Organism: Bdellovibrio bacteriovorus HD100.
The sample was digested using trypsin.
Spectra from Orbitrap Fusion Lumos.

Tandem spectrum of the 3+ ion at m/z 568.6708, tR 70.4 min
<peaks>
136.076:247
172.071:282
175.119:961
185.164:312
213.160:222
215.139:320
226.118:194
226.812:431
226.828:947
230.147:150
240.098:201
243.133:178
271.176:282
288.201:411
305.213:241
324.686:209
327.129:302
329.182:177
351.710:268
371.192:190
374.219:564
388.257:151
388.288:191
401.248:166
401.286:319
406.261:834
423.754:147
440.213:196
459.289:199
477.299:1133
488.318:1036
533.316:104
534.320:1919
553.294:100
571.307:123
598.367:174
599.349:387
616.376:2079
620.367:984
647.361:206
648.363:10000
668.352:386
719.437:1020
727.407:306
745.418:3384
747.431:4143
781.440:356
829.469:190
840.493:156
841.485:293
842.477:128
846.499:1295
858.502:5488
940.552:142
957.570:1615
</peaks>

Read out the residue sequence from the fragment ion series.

The precursor at m/z 568.6708 with charge 3+ has a neutral mass of 1702.991 Da.

y series, read from the C-terminus, beginning at water plus a proton (19.018):
y1 175.119: +156.101 = R
y2 288.201: +113.082 = L/I
y3 401.286: +113.085 = L/I
y4 488.318: +87.032 = S
y5 616.376: +128.058 = Q
y6 745.418: +129.042 = E
y7 858.502: +113.084 = L/I
y8 957.570: +99.068 = V
Last y ion to MH+: 746.43 = residues left unassigned

b ions in order from the N-terminus, measured from a proton (1.007):
b1 406.261: +405.254 = T with the terminal +304.21
b2 477.299: +71.038 = A
b3 534.320: +57.021 = G
b4 648.363: +114.043 = N
b5 747.431: +99.068 = V
b6 846.499: +99.068 = V

The matched peptide reads [TMTpro]-TAGNVVIEQSLLR and has a calculated mass of 1702.990 Da. Caveat: nothing in these steps tells L from I.

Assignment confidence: 99%
Interpreted peaks: 175.119 (y1+); 288.201 (y2+); 401.286 (y3+); 488.318 (y4+); 616.376 (y5+); 745.418 (y6+); 858.502 (y7+); 957.570 (y8+); 406.261 (b1+); 477.299 (b2+); 534.320 (b3+); 648.363 (b4+); 747.431 (b5+); 846.499 (b6+); 271.176 (y2-NH3+); 598.367 (y5-H2O+); 599.349 (y5-NH3+); 727.407 (y6-H2O+); 840.493 (y7-H2O+); 940.552 (y8-NH3+); 459.289 (b2-H2O+); 829.469 (b6-NH3+); 620.367 (a4+); 719.437 (a5+); 172.071 (int. GN); 185.164 (int. VI-CO); 213.160 (int. VI); 215.139 (int. IE-CO); 243.133 (int. IE); 329.182 (int. QSL); 371.192 (int. IEQ); 305.213 (tag ion)